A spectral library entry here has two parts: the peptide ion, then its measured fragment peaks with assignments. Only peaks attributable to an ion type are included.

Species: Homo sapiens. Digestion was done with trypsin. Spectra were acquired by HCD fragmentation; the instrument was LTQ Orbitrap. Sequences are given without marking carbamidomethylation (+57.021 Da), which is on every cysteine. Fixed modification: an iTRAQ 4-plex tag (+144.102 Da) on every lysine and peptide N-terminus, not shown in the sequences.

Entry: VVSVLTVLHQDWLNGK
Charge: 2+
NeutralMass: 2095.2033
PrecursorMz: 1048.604
mzs: [110.071, 145.109, 159.091, 216.181, 244.177, 251.149, 291.214, 343.244, 348.235, 402.281, 412.266, 430.275, 445.251, 462.277, 501.351, 511.335, 529.344, 575.362, 642.429, 725.466, 761.441, 824.537]
intensities: [18, 43, 6, 15, 24, 8, 33, 29, 100, 7, 86, 23, 9, 19, 5, 58, 12, 10, 22, 36, 8, 8]
assignment: ["imm. H", "tag ion", "imm. W", "a1", "b1", "internal-LH", "y1", "b2", "y2", "a3", "b3-H2O", "b3", "y3-NH3", "y3", "a4", "b4-H2O", "b4", "y4", "b5", "b6-H2O", "y5", "b7-H2O"]
Estimated confidence: almost certain